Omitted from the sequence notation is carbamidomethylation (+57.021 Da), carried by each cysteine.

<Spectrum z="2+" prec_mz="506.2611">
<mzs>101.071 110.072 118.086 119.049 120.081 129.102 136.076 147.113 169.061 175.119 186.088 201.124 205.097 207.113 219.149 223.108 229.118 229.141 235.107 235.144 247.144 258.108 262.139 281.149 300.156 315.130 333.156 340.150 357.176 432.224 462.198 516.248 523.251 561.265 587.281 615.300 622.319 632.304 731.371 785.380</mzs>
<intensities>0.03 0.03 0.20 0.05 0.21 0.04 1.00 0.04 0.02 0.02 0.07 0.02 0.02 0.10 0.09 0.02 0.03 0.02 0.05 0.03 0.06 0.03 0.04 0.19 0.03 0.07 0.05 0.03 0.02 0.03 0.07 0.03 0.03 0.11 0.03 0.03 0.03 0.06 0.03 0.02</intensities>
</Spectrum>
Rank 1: VFGQEVAYV
Estimated probability: 98%
Modified residues: none; Elemental formula: C48H70N10O14; Calculated mass: 1010.5073 Da; Precursor mass error: +0.3 ppm; Intensity explained: 82%; Bonds covered: 5 of 8; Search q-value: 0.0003; Cleavage: one end was not made by the enzyme
Fragment matches: 101.071 imm. Q, 118.086 y1, 120.081 imm. F, 136.076 imm. Y, 186.088 internal GQ, 201.124 internal EV-CO, 205.097 internal FG, 207.113 internal AY-CO, 219.149 a2, 229.118 internal EV, 235.107 internal AY, 247.144 b2, 258.108 internal QE, 281.149 y2, 300.156 internal EVA, 315.130 internal GQE, 333.156 internal FGQ, 357.176 internal QEV, 432.224 b4, 462.198 internal FGQE, 561.265 b5, 731.371 b7

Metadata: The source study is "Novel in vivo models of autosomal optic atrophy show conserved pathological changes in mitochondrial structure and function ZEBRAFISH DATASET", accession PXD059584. The biological material was derived from Danio rerio. Experimental condition: material: larval heads. Protease: trypsin. Measured on Q Exactive. Fragment peaks have been charge-reduced to 1+ wherever their charge could be determined.